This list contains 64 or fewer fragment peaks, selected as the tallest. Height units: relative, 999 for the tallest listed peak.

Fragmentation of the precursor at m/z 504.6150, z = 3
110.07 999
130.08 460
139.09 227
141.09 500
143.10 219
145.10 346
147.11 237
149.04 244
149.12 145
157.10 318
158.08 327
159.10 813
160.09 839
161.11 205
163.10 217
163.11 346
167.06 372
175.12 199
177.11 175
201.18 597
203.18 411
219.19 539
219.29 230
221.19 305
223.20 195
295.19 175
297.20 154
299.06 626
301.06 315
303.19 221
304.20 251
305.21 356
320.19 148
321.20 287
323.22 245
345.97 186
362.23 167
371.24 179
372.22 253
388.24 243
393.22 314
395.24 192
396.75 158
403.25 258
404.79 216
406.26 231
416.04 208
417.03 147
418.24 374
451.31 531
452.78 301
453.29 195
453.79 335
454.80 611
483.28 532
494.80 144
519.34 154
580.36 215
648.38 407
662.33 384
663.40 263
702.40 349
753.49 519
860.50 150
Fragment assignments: 110.07 is H immonium; 483.28 is p-CH4SO+++; 451.31 is y1; 648.38 is b3; 305.21 is whole tag; 393.22 is b4++; 406.26 is b1; 580.36 is y2; 519.34 is b2
Candidate: (+304.21)-TIEHM(+15.99)EK(+304.21) (0.90)
PTMs: an iTRAQ 8-plex tag on the N-terminus, oxidation on M5 and an iTRAQ 8-plex tag on K7 | Theoretical neutral mass: 1510.8275 Da | Precursor mass error: -2.9 ppm | Bond coverage: 6 of 6 | Protein match: Prolyl 3-hydroxylase 1 (C7M84_009034, A0A423T7Z1) | Taxon: Penaeus vannamei | Precursor neutral mass: 1510.823 Da

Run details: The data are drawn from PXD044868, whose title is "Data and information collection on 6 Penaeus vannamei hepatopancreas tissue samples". Organism(s): Penaeus vannamei. Sample details: material: hepatopancreas; treatment: white spot syndrome virus infection; time: 12 h post infection. The proteins had been digested by trypsin. The instrument in this experiment was Q Exactive HF.